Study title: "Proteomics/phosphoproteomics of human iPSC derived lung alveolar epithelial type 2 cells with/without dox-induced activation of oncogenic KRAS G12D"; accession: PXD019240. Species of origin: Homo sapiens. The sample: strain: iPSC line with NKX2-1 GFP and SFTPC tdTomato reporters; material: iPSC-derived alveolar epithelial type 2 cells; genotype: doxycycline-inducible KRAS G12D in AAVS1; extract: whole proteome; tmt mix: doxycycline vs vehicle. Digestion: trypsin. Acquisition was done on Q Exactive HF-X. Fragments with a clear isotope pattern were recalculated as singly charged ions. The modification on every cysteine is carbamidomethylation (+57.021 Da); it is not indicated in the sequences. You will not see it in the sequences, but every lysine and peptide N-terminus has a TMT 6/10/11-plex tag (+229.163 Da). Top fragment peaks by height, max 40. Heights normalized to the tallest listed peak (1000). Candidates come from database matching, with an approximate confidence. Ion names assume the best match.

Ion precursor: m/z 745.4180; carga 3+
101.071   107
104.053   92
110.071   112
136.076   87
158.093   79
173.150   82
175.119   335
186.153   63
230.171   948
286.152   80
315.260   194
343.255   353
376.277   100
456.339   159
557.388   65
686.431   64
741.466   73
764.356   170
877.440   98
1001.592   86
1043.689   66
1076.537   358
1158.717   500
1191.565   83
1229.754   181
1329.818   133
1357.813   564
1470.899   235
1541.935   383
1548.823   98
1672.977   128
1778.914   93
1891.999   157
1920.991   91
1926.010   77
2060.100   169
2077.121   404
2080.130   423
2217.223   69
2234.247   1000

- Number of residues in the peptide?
  It has 15 residues.

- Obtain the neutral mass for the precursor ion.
  2233.232 Da [(m/z − 1.00728) × 3].

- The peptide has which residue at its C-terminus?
  R (arginine).

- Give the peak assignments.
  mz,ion
101.071,Q immonium
104.053,M immonium
158.093,y(1)-NH3
175.119,y(1)
230.171,intact tag
286.152,y(2)-NH3
315.260,a(1)
343.255,b(1)
456.339,b(2)
557.388,b(3)
686.431,b(4)
764.356,y(6)
877.440,y(7)
1043.689,b(5)
1076.537,y(9)
1158.717,b(6)
1191.565,y(10)
1229.754,b(7)
1329.818,a(8)
1357.813,b(8)
1470.899,b(9)
1541.935,b(10)
1548.823,y(11)
1672.977,b(11)
1778.914,y(13)
1891.999,y(14)
2234.247,prec

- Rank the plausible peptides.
  1. LLTEKDAQIAMMQQR, probability 0.99

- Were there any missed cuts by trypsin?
  1, after K5.

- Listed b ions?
  b1, b2, b3, b4, b5, b6, b7, b8, b9, b10 and b11.

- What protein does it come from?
  Nuclear mitotic apparatus protein 1 (NUMA1, Q14980), residues 243 to 257.